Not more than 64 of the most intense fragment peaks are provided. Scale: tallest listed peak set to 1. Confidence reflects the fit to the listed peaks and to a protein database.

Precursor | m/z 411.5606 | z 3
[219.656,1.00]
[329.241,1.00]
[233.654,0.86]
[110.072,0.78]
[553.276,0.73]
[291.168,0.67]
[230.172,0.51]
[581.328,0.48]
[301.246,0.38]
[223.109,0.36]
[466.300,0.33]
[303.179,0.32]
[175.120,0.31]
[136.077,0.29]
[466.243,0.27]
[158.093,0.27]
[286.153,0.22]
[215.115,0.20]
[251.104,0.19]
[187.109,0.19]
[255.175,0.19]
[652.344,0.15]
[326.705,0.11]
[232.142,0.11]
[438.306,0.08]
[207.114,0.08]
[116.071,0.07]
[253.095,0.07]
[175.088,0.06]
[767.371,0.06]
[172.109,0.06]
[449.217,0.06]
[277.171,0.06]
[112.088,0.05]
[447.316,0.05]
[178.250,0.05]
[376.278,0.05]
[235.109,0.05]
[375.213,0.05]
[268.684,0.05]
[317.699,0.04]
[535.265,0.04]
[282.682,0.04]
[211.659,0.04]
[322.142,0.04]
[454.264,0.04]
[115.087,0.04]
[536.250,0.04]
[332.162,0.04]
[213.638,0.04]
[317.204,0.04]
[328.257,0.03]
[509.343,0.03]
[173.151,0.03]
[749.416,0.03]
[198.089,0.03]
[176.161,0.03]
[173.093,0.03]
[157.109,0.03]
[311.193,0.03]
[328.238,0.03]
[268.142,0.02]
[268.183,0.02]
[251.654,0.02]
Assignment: [+229.1629]-VHDVSYAGR
Chance of being right: 0.99
Elemental formula: C51[13C]4H86N15[15N]O16; Theoretical neutral mass: 1231.6512 Da; Precursor error: +7.1 ppm; Backbone bonds with an ion: 8 of 8; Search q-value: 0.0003; Protein match: Peptidase M24 (Dhaf_4587, B8FWU0); Position in protein: 159-167; Organism: Desulfitobacterium hafniense; Observed mass: 1231.660 Da; Cleavage: one end was not made by the enzyme; Order not shown by the fragments: none
Fragment annotation:
175.120  y_1
232.142  y_2
303.179  y_3
466.243  y_4
553.276  y_5
652.344  y_6
767.371  y_7
329.241  b_1
466.300  b_2
233.654  b_2++
581.328  b_3
291.168  b_3++
157.109  y_1-H2O
158.093  y_1-NH3
215.115  y_2-NH3
286.153  y_3-NH3
449.217  y_4-NH3
535.265  y_5-H2O
536.250  y_5-NH3
749.416  b_5-H2O
375.213  b_5-H2O++
301.246  a_1
438.306  a_2
187.109  internal-VS
207.114  internal-YA-CO
223.109  internal-SY-CO
235.109  internal-YA
251.104  internal-SY
253.095  internal-HD
322.142  internal-SYA
110.072  imm(H)
112.088  imm(R-NH3)
136.077  imm(Y)
230.172  whole tag

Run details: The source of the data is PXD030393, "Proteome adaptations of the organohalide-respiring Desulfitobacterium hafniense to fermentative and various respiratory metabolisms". The sample material stems from Desulfitobacterium hafniense DCB-2. Conditions of this sample: strain: DCB-2; material: cells; extract: OFF-Gel peptide fraction; fraction: 09. The protease here was trypsin. Fragmentation by HCD; spectra measured on Orbitrap Fusion Lumos.